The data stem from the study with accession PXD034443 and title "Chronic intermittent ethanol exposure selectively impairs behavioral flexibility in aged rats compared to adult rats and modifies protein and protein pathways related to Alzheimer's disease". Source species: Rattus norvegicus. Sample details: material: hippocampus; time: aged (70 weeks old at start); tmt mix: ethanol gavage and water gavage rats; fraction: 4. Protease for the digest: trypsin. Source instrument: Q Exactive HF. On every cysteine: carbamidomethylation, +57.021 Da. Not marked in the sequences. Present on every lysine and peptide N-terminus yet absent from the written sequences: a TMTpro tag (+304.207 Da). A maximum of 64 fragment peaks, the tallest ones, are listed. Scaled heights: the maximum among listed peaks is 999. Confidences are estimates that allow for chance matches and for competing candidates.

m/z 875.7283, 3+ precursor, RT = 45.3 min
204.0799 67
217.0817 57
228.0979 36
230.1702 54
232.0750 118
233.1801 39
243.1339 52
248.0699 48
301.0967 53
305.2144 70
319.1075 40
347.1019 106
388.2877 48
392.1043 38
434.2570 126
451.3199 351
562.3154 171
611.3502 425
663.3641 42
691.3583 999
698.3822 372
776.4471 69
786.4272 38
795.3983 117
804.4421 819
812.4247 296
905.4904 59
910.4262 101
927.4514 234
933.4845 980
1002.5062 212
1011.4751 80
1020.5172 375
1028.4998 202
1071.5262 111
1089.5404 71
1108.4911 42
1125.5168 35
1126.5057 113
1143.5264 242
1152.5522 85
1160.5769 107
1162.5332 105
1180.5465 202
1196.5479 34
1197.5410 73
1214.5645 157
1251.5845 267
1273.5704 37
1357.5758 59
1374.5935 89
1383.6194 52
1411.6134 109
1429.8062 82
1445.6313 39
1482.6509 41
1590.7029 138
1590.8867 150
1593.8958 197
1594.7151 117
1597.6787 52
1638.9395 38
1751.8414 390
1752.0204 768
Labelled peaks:
451.3199: y1 +K
611.3502: y2 +C
698.3822: y3 +S
812.4247: y4 +N
927.4514: y5 +D
1028.4998: y6 +T
1143.5264: y7 +D
1214.5645: y8 +A
1374.5935: y9 +C
1445.6313: y10 +A
434.2570: b1 +E
562.3154: b2 +Q
691.3583: b3 +E
804.4421: b4 +L
933.4845: b5 +E
1020.5172: b6 +S
1180.5465: b7 +C
1251.5845: b8 +A
1411.6134: b9 +C
1482.6509: b10 +A
1597.6787: b11 +D
795.3983: y4-NH3
910.4262: y5-NH3
1011.4751: y6-NH3
1125.5168: y7-H2O
1126.5057: y7-NH3
1196.5479: y8-H2O
1197.5410: y8-NH3
1357.5758: y9-NH3
786.4272: b4-H2O
1002.5062: b6-H2O
1162.5332: b7-H2O
663.3641: a3
776.4471: a4
905.4904: a5
1152.5522: a7
1383.6194: a9
204.0799: int(CA-CO)
217.0817: int(ES)
232.0750: int(CA)
243.1339: int(EL)
248.0699: int(SC)
301.0967: int(SCA-H2O)
319.1075: int(SCA)
347.1019: int(CAD)
392.1043: int(CAC)
305.2144: intact tag
Best hit: EQELESCACADTDNSCK
Match probability: 0.99
PTMs: only the fixed ones
Formula: C91[13C]14H171N25[15N]4O42S3
Mass error: -0.7 ppm
Matched intensity: 78%
Cleavages seen: 16 of 16
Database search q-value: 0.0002
From protein: Disintegrin and metalloproteinase domain-containing protein 17 (Adam17, Q9Z1K9)
Residues: 585-601
Organism: Rattus norvegicus